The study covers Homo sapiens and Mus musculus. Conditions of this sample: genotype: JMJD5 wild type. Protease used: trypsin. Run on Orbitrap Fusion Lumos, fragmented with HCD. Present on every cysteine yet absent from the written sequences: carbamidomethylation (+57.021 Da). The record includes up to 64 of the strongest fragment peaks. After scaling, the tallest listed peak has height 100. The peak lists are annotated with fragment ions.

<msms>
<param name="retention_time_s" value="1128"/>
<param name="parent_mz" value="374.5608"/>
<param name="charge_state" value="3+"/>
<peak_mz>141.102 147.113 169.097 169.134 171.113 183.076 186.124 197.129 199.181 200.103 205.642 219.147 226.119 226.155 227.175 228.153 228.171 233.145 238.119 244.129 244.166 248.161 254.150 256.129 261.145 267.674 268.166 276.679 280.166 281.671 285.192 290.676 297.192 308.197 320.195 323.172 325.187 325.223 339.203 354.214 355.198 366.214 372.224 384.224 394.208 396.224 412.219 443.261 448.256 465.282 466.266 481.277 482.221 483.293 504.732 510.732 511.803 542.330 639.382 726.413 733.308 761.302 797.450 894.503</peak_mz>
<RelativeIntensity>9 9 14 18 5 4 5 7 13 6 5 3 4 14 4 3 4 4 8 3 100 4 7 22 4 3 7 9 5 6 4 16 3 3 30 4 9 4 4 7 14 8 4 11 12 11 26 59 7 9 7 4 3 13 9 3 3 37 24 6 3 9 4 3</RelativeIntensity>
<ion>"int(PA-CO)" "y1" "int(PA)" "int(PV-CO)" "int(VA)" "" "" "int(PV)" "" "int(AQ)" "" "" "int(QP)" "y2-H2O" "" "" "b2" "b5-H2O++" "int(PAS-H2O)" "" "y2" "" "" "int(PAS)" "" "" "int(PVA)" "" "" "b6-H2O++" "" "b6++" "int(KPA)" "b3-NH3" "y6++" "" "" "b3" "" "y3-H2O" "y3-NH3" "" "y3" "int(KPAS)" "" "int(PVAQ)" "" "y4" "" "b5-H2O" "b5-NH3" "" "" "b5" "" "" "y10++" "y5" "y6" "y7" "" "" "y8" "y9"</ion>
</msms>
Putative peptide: VKPASPVAQPK
Assignment confidence: 99%
Formula: C51H88N14O14
Precursor mass error: +0.1 ppm
Share of listed intensity explained: 74%
Cleavages seen: 10 of 10
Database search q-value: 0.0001
From protein: RNA-binding protein 33 (RBM33, Q96EV2)
Position in protein: 761-771
Protein's organism: Homo sapiens
Precursor neutral mass: 1120.661 Da
Order not fixed by the main ion series: none